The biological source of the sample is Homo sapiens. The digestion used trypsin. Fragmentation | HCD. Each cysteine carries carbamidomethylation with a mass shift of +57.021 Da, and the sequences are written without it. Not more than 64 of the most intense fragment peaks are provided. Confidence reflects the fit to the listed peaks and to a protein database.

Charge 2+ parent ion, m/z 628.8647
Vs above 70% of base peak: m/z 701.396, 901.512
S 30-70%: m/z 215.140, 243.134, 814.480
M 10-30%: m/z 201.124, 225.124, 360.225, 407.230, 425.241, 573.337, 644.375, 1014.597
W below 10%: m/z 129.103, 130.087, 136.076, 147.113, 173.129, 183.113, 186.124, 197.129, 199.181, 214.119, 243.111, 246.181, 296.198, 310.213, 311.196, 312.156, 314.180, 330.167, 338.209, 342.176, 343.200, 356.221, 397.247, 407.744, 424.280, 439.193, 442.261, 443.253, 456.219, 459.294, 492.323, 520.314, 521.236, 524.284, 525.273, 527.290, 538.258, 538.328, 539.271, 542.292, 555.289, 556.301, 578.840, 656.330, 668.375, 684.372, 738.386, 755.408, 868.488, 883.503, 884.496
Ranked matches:
- ELISLGANVNVK | almost certain
Modified residues: none
Chemical formula: C55H97N15O18
From protein: Ankyrin repeat domain-containing protein 12 (ANKRD12, Q6UB98)
Measured neutral mass: 1255.715 Da
Order not shown by the fragments: E1-L2
Assigned peaks:
m/z 701.396: y7
m/z 901.512: y9
m/z 243.134: b2
m/z 215.140: a2
m/z 814.480: y8
m/z 1014.597: y10
m/z 425.241: b4-H2O
m/z 360.225: y3
m/z 644.375: y6
m/z 201.124: internal IS
m/z 225.124: b2-H2O
m/z 573.337: y5
m/z 173.129: internal IS-CO
m/z 338.209: b3-H2O
m/z 443.253: b4
m/z 356.221: b3
m/z 459.294: y4
m/z 183.113: internal IS-H2O
m/z 147.113: y1
m/z 342.176: internal GANV
m/z 343.200: y3-NH3
m/z 214.119: internal NV
m/z 684.372: y7-NH3
m/z 243.111: internal GAN
m/z 407.744: y8^2+
m/z 129.103: y1-H2O
m/z 246.181: y2
m/z 883.503: y9-H2O
m/z 314.180: y6-NH3^2+
m/z 130.087: y1-NH3
m/z 186.124: internal NV-CO
m/z 538.328: b5-H2O